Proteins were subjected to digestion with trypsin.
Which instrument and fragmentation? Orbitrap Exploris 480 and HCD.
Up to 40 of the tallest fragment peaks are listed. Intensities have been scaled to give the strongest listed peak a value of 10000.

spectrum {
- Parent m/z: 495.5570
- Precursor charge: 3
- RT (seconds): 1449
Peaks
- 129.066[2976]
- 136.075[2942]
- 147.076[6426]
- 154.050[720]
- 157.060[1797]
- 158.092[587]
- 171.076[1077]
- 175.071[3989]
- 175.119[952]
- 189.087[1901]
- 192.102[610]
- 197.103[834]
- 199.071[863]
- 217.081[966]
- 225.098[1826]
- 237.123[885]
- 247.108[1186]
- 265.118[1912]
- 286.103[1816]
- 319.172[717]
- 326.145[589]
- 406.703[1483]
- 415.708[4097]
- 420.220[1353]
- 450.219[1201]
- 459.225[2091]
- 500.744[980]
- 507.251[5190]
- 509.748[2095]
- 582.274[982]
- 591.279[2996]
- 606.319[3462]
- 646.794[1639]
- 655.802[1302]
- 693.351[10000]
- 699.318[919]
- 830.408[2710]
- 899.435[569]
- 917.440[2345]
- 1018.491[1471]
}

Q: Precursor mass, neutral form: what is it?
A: 1483.649 Da; that is (m/z − 1.00728) times 3.

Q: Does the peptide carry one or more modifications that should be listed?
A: None to report.

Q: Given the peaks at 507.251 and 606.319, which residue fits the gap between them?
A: The peaks are 99.068 apart, matching valine (V) with residue mass 99.068.

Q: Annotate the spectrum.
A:
175.119: y1 +R
319.172: y3 +SG
420.220: y4 +T
507.251: y5 +S
606.319: y6 +V
693.351: y7 +S
830.408: y8 +H
415.708: y8++
917.440: y9 +S
459.225: y9++
1018.491: y10 +T
509.748: y10++
591.279: y11++ +Y
655.802: y12++ +E
699.318: y13++ +S
175.071: b2 +SS
158.092: y1-NH3
406.703: y8-H2O++
899.435: y9-H2O
450.219: y9-H2O++
500.744: y10-H2O++
582.274: y11-H2O++
646.794: y12-H2O++
157.060: b2-H2O
286.103: b3-H2O
147.076: a2
171.076: internal TS-H2O
189.087: internal TS
197.103: internal SH-CO
199.071: internal SE-H2O
217.081: internal SE
225.098: internal SH
237.123: internal YT-CO
247.108: internal YT-H2O
265.118: internal YT
326.145: internal TSH
136.075: Imm-Y

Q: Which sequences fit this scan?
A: SSEYTSHSVSTSGR
Assignment confidence: 99%

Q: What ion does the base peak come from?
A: m/z 693.351: y7, the last 7 residues (SVSTSGR), charge 1+.

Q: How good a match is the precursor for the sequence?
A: Error -3.2 ppm vs. calculated m/z 495.5586.